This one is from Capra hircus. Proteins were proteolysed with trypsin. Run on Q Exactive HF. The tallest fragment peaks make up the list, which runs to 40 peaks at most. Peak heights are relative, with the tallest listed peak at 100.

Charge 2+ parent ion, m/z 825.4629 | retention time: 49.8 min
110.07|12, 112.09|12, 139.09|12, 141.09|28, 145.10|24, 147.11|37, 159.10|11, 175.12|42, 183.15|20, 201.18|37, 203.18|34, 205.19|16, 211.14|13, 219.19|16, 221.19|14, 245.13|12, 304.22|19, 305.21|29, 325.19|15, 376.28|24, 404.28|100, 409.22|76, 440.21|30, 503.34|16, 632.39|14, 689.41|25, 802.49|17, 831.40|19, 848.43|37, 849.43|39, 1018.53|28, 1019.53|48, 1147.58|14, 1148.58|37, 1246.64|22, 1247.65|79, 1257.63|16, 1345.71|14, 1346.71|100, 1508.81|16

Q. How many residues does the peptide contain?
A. It contains 12 residues.

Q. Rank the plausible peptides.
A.
- [+304.2054]-VVEGLPINDFSR (0.99)

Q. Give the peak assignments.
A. [(175.12, "y1"), (409.22, "y3"), (848.43, "y7"), (1018.53, "y9"), (1147.58, "y10"), (1246.64, "y11"), (404.28, "b1"), (503.34, "b2"), (632.39, "b3"), (689.41, "b4"), (802.49, "b5"), (245.13, "y2-NH3"), (831.40, "y7-NH3"), (376.28, "a1"), (325.19, "int. PIN"), (440.21, "int. PIND"), (112.09, "imm R-NH3"), (849.43, "y7 iso1")]